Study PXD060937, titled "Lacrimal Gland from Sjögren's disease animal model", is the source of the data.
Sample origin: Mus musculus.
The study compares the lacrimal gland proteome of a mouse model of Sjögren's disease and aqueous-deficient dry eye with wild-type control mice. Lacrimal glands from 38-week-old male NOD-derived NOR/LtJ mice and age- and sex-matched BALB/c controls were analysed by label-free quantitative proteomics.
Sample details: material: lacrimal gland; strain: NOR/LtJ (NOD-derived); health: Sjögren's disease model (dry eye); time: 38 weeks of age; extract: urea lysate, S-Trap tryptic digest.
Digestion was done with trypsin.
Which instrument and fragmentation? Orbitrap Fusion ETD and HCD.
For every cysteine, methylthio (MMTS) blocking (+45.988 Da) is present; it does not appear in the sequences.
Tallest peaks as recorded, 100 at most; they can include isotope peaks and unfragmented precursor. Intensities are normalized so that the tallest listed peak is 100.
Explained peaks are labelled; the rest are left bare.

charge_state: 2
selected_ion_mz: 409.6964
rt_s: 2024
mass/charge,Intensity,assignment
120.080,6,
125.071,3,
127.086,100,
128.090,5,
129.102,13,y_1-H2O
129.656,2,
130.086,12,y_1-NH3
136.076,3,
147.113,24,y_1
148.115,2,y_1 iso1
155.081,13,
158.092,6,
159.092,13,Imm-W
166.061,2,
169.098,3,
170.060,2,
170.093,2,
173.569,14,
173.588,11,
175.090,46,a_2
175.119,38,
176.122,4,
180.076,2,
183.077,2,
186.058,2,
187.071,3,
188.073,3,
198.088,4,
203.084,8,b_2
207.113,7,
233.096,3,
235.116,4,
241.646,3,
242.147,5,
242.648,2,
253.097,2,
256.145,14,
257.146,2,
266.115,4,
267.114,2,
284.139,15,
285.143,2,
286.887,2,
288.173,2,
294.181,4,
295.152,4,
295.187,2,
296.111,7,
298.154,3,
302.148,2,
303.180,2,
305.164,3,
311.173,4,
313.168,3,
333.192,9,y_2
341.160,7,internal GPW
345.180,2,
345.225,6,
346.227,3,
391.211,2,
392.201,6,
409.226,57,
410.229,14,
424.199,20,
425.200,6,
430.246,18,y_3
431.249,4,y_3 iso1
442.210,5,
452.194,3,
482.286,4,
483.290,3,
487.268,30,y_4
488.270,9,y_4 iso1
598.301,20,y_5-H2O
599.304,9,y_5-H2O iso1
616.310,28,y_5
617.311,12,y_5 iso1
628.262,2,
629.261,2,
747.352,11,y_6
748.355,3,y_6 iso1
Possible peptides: {"AMEGPWK": "high"}
Modified residues: none
Theoretical neutral mass: 817.3793 Da
Explained intensity: 37%
Backbone bonds with an ion: 6 of 6
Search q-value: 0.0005
Specificity: one end was not made by the enzyme